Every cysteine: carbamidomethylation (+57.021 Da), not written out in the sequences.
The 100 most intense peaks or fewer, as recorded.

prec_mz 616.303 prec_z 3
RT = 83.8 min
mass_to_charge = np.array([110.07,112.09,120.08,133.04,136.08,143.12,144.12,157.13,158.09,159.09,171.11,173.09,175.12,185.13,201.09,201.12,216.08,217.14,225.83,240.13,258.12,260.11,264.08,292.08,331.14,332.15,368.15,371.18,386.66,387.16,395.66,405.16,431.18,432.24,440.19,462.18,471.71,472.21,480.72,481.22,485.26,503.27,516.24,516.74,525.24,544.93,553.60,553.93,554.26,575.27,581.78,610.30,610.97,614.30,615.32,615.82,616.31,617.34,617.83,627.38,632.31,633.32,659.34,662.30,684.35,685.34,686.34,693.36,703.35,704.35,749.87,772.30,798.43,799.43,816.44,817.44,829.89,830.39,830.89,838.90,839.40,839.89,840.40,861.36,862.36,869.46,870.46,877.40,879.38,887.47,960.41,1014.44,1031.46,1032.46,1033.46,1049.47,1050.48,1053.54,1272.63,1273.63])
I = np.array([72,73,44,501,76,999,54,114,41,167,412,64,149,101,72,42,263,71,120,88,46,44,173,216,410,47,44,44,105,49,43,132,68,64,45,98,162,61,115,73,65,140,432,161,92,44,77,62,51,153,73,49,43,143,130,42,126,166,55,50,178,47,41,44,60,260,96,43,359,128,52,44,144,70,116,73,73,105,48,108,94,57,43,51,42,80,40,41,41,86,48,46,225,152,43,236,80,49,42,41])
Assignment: no reliable match

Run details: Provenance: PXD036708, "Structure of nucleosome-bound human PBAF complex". Organism of origin: Homo sapiens. Recorded for this sample: strain: Expi293F; material: purified recombinant PBAF complex bound to acetylated nucleosome; treatment: DSS cross-linking with ADP-BeF3. Proteolysis: trypsin. Acquired on Q Exactive with HCD.